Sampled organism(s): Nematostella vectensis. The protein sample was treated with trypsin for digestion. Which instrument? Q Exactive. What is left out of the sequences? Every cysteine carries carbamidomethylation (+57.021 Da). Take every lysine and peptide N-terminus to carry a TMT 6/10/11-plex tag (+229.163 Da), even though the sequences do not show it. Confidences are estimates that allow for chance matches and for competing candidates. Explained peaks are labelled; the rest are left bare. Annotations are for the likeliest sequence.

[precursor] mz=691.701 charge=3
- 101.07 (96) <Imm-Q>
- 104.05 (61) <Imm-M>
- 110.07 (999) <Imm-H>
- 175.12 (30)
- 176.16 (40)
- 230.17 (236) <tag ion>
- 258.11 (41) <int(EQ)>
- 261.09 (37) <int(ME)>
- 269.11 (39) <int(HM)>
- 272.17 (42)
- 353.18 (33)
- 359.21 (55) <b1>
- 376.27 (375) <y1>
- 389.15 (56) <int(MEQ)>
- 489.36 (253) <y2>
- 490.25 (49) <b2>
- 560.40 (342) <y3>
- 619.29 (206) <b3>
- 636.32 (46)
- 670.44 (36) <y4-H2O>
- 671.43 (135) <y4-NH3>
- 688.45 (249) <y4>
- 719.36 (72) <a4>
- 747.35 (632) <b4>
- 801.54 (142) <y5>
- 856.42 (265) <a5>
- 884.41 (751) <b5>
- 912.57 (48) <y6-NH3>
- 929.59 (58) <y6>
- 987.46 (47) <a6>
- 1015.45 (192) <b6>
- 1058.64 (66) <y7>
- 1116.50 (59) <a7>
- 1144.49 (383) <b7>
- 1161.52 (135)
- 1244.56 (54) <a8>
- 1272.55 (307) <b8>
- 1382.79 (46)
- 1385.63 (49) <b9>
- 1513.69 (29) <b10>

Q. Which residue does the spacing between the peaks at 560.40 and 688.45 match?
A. Spacing 128.05 -> glutamine (Q), residue mass 128.06.

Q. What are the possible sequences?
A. {"EMEQHMEQLQALK": "firm, 99%"}

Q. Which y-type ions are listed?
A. y1, y2, y3, y4, y5, y6 and y7.